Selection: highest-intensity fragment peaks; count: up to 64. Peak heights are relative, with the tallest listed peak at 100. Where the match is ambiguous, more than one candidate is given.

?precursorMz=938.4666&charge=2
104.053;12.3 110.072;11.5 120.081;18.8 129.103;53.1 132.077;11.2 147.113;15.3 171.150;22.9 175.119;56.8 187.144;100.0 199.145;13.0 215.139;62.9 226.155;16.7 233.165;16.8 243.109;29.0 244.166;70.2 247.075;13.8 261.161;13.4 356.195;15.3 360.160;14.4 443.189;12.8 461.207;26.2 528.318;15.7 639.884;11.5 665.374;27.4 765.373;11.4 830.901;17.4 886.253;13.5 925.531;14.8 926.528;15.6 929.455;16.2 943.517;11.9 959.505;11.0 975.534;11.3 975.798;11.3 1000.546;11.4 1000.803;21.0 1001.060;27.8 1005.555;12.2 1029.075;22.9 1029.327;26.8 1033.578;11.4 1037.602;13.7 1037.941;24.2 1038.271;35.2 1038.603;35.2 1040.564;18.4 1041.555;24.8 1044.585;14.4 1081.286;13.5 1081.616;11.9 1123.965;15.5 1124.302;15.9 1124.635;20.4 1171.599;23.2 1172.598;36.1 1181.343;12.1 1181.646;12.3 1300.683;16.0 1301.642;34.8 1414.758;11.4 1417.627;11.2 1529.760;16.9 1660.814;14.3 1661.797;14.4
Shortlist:
#1 TIMDLNM[+15.9949]DFLHNGLPK with an M+1 precursor (confidence 0.90)
Chemical formula: C82H131N21O25S2
Intensity explained: 45%
Cleavages seen: 10 of 15
Peaks accounted for: 187.14 is a2, 244.17 is y2, 215.14 is b2, 129.10 is y1-H2O, 1301.64 is y11, 665.37 is y6, 461.21 is b4, 120.08 is imm. F, 1040.56 is y9, 830.90 is y14^2, 1529.76 is y13, 226.16 is y2-H2O, 929.46 is parent-NH3^2, 528.32 is y5, 926.53 is y8 iso1, 147.11 is y1, 925.53 is y8, 360.16 is internal IMD, 1660.81 is y14, 443.19 is b4-H2O, 104.05 is imm. M, 110.07 is imm. H, 765.37 is y13^2

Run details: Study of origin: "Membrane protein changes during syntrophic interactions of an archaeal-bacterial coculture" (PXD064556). Species in the dataset: Nitratidesulfovibrio vulgaris str. Hildenborough and Methanococcus maripaludis S2. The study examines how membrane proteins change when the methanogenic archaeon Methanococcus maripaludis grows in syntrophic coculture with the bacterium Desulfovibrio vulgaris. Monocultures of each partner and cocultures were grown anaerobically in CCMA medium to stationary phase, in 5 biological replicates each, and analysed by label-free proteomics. Digestion protease: trypsin. The mass spectrometer used was Orbitrap Exploris 480, with HCD as the fragmentation method.